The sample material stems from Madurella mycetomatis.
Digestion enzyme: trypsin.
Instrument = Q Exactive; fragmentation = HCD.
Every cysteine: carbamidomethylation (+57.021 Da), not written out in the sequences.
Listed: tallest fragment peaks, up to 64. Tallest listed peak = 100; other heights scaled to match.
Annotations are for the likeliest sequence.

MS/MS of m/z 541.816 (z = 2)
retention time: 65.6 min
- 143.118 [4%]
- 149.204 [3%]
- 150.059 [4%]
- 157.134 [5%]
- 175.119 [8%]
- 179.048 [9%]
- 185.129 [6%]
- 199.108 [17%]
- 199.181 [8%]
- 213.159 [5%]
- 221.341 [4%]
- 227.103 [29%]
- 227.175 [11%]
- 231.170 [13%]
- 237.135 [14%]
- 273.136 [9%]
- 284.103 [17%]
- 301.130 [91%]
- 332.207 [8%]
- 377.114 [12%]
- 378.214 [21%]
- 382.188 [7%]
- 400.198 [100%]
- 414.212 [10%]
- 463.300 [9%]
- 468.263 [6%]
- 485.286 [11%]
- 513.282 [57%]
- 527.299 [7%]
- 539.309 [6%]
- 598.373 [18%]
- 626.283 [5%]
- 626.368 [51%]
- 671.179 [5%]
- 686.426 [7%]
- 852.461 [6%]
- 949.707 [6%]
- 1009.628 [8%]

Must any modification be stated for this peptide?
Nope.

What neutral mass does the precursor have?
By the relation M = (m/z − 1.00728) × 2, M is 1081.617 Da.

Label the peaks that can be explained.
231.17  y2 +VL
301.13  b2 +YH
400.20  b3 +V
513.28  b4 +L
626.37  b5 +L
852.46  b7 +PE
213.16  y2-H2O
382.19  b3-H2O
273.14  a2
485.29  a4
598.37  a5
199.11  PE-CO internal
199.18  LL-CO internal
227.10  PE internal
227.18  LL internal
237.14  HV internal
463.30  HVLL internal

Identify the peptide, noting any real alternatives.
YHVLLPEVL (confident, 99%)

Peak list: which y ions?
y2.

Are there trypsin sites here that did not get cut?
No, none.

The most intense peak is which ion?
m/z 400.198 corresponds to b3, i.e. the first 3 residues (YHV), charge 1+.